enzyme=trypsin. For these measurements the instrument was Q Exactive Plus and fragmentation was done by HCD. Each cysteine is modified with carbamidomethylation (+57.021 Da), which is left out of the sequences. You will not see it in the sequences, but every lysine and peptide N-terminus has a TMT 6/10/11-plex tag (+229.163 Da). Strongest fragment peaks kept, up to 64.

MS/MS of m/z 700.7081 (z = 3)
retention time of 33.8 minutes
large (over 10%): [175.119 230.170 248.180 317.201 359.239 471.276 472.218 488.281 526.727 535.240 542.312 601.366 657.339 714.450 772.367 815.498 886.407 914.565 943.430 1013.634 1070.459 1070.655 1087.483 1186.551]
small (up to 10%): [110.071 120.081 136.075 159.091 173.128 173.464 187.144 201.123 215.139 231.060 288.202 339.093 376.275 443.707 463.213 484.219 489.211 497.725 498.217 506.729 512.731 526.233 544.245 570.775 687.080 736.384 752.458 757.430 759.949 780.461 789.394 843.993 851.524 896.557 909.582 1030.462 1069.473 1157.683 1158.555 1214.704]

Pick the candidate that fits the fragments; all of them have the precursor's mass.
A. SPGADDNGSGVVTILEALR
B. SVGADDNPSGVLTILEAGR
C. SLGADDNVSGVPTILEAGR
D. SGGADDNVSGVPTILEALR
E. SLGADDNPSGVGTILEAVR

Answer: A, SPGADDNGSGVVTILEALR. The number of matched b and y ions is 22 for A, 2 for B, 2 for C, 8 for D and 2 for E.

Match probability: 99%
Peak identities: 173.13: VT-CO internal; 175.12: y1; 187.14: TI-CO internal; 201.12: VT internal; 215.14: TI internal; 230.17: whole tag; 231.06: DD internal; 288.20: y2; 317.20: b1; 359.24: y3; 471.28: b3; 488.28: y4; 542.31: b4; 601.37: y5; 657.34: b5; 714.45: y6; 772.37: b6; 815.50: y7; 886.41: b7; 896.56: y8-H2O; 914.57: y8; 943.43: b8; 1013.63: y9; 1030.46: b9; 1069.47: b10-H2O; 1070.46: b10-NH3; 1070.66: y10; 1087.48: b10; 1157.68: y11; 1158.56: a11; 1186.55: b11; 1214.70: y12